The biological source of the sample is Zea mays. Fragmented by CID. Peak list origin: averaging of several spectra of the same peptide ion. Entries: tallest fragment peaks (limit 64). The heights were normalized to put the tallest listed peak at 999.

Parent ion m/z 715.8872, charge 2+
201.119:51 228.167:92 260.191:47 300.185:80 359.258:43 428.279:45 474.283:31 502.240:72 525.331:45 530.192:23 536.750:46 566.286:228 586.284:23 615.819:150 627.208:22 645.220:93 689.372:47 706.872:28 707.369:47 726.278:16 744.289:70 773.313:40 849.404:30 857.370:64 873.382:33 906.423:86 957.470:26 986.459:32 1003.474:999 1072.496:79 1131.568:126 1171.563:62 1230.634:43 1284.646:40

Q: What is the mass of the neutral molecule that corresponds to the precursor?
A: Result 1429.760 Da; calc: (m/z − 1.00728) × 2.

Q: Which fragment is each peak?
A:
y2: 260.191
y3: 359.258
y4: 474.283
y6: 689.372
y7: 849.404
y8: 906.423
y9: 1003.474
y9(2+): 502.240
y10: 1131.568
y10(2+): 566.286
y11: 1230.634
y11(2+): 615.819
b2: 201.119
b3: 300.185
b4: 428.279
b5: 525.331
b9: 957.470
b10: 1072.496
b10(2+): 536.750
b11: 1171.563
b11(2+): 586.284
b12: 1284.646
y9-17: 986.459
precursor-18(2+): 706.872
precursor-17(2+): 707.369
int. VK: 228.167
int. PGC[+57.0215]SQ: 530.192
int. PGC[+57.0215]SQD: 645.220

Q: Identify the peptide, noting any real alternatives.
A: SIVKPGC[+57.0215]SQDVLK
Reliability: very strong, 99%

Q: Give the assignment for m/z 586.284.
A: m/z 586.284 corresponds to b11(2+), i.e. the first 11 residues (SIVKPGCSQDV), charge 2+.

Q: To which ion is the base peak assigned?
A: The ion at m/z 1003.474 is y9, corresponding to the last 9 residues (PGCSQDVLK), charge 1+.

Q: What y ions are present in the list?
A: y2, y3, y4, y6, y7, y8, y9, y10 and y11.